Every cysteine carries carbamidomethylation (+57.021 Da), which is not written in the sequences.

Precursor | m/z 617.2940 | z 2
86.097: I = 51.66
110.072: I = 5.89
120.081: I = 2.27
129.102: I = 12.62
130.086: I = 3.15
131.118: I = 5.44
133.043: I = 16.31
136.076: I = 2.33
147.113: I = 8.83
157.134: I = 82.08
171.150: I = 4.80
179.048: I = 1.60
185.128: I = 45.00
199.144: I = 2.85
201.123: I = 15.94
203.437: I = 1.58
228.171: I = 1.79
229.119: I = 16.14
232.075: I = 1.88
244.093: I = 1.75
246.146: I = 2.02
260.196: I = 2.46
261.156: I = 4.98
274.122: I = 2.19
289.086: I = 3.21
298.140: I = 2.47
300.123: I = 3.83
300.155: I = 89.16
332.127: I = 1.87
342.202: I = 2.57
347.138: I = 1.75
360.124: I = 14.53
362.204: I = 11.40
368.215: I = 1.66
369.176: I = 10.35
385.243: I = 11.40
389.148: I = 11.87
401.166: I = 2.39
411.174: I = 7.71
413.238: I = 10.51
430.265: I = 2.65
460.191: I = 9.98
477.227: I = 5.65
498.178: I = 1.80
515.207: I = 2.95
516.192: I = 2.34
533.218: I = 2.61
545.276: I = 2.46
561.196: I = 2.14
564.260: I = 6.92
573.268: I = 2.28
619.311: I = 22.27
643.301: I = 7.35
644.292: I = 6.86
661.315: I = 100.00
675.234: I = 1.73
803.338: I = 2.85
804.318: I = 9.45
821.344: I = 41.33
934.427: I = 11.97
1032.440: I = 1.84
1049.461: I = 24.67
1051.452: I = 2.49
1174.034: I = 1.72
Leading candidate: ALDLCPSDTNK - almost certain, 99%
Modifications: only the fixed ones | Elemental formula: C50H84N14O20S | Monoisotopic mass: 1232.5707 Da | Protein match: Pre-mRNA-processing factor 19 (PRPF19, Q9UMS4) | Position in protein: 226-236 | Species: Homo sapiens | Precursor neutral mass: 1232.573 Da | Residues whose order the peaks leave open: A1-L2
Explained peaks: 147.11 = y1 | 261.16 = y2 | 362.20 = y3 | 477.23 = y4 | 564.26 = y5 | 661.32 = y6 | 821.34 = y7 | 411.17 = y7²⁺ | 934.43 = y8 | 1049.46 = y9 | 185.13 = b2 | 300.16 = b3 | 413.24 = b4 | 573.27 = b5 | 129.10 = y1-H2O | 130.09 = y1-NH3 | 274.12 = y5-NH3²⁺ | 643.30 = y6-H2O | 644.29 = y6-NH3 | 803.34 = y7-H2O | 804.32 = y7-NH3 | 1032.44 = y9-NH3 | 157.13 = a2 | 385.24 = a4 | 545.28 = a5 | 201.12 = int LD-CO | 229.12 = int LD | 342.20 = int LDL | 389.15 = int DLC | 401.17 = int PSDT | 515.21 = int PSDTN | 86.10 = imm L/I | 133.04 = imm C(cam)

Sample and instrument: Sample species: Homo sapiens. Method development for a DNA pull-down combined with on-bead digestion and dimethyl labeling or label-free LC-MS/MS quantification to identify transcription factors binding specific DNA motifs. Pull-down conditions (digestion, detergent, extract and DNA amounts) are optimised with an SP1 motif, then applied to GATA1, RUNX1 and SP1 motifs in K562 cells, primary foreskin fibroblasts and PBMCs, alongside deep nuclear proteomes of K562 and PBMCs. Conditions of this sample: material: peripheral blood mononuclear cell nuclear extract; treatment: none (nuclear proteome); extract: nuclear extract, FASP digest; method: label-free, UPS2 spike-in. The fragments were produced by HCD.